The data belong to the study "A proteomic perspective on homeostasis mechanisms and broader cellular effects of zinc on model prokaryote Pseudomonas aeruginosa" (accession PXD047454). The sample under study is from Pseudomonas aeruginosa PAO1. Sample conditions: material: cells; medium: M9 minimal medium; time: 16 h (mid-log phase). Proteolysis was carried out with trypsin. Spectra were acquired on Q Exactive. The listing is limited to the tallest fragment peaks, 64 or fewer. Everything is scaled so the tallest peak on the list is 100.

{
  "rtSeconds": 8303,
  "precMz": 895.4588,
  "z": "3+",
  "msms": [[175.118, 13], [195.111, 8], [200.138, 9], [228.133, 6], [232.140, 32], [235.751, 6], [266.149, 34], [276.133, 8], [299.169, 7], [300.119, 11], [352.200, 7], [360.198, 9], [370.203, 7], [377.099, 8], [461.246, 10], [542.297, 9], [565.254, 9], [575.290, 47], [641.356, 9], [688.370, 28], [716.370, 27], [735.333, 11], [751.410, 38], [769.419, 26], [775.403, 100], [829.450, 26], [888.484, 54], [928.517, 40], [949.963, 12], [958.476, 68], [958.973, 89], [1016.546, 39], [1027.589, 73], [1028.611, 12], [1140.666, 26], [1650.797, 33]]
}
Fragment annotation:
m/z 175.118: y1
m/z 232.140: y2
m/z 360.198: y3
m/z 461.246: y4
m/z 575.290: y5
m/z 688.370: y6
m/z 775.403: y7
m/z 888.484: y8
m/z 1016.546: y9
m/z 1650.797: y15
m/z 958.476: y18²⁺
m/z 228.133: b2
m/z 299.169: b3
m/z 370.203: b4
m/z 641.356: b7
m/z 769.419: b9
m/z 949.963: y18-NH3²⁺
m/z 352.200: b4-H2O
m/z 751.410: b9-H2O
m/z 200.138: a2
m/z 195.111: PP internal
m/z 266.149: APP internal
m/z 276.133: FQ internal
m/z 300.119: PSD internal
m/z 958.973: y18²⁺+i
Peptide candidates:
#1 QVAAGTLGAPPAPSDTSFQLSINTQGR, near certain
Modifications: none; Formula: C115H186N34O40; Mass error: -0.7 ppm; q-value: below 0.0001